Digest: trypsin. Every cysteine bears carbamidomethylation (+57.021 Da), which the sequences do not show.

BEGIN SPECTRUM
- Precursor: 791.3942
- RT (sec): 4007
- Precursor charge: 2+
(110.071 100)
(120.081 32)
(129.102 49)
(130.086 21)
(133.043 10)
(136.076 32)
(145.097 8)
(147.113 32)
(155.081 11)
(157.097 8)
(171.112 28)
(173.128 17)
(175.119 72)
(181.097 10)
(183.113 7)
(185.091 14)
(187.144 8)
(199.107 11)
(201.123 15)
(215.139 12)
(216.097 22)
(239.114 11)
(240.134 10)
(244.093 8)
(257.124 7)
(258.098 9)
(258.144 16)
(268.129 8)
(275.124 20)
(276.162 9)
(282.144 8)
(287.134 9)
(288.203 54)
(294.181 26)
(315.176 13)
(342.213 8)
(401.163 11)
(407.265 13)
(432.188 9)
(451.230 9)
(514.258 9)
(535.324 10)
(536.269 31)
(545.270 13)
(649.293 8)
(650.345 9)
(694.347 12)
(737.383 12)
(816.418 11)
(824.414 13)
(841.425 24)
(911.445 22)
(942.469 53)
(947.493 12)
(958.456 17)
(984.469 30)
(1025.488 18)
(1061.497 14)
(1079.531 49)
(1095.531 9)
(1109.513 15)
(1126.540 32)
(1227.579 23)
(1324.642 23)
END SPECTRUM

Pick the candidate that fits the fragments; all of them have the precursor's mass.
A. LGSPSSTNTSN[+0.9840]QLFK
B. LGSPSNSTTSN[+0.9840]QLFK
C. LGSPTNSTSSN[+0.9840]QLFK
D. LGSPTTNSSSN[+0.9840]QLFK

D, sequence LGSPTTNSSSN[+0.9840]QLFK. b and y ions matched to peaks: 10 for A, 10 for B, 12 for C and 14 for D.

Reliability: 95%
Ion assignments: 129.10 [y1-H2O] | 147.11 [y1] | 1126.54 [y10] | 120.08 [Imm-F] | 171.11 [b2] | 294.18 [y2] | 1227.58 [y11] | 1324.64 [y12] | 911.45 [y8] | 130.09 [y1-NH3] | 1025.49 [y9] | 258.14 [b3] | 1109.51 [y10-NH3] | 824.41 [y7] | 407.27 [y3] | 737.38 [y6] | 535.32 [y4] | 240.13 [b3-H2O] | 650.35 [y5]